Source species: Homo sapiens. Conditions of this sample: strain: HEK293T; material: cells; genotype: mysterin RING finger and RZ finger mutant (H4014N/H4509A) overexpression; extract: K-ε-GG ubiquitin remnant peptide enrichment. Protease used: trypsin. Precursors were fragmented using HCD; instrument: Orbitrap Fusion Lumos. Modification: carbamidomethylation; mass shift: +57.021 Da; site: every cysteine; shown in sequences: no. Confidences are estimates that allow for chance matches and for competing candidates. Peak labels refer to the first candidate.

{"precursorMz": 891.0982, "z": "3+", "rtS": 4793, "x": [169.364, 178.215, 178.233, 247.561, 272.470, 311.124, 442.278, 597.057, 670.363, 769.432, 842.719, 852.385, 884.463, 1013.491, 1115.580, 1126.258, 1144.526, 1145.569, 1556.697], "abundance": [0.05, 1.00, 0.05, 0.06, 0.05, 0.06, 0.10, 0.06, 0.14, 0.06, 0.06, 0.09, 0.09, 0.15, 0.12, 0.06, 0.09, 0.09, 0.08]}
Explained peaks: 442.278 -> y4, 670.363 -> y6 +NN, 769.432 -> y7 +V, 884.463 -> y8 +D, 1013.491 -> y9 +E, 1144.526 -> y10 +M, 1556.697 -> y14, 852.385 -> y15++ +F, 1115.580 -> b9
Best hit: NDGNLK[GG]VIFPDAEMEDVNNPGLR
Confidence: 0.90
Not ruled out: none
Elemental formula: C113H179N33O40S | Theoretical neutral mass: 2670.2708 Da | Mass error: +0.7 ppm | Share of listed intensity explained: 38% | Backbone bonds with an ion: 8 of 22 | Protein match: Mitochondrial tRNA methylthiotransferase CDK5RAP1 (CDK5RAP1, Q96SZ6) | Taxon: Homo sapiens | Residues the ladder does not order: N1-I8, P10-E13, P20-R23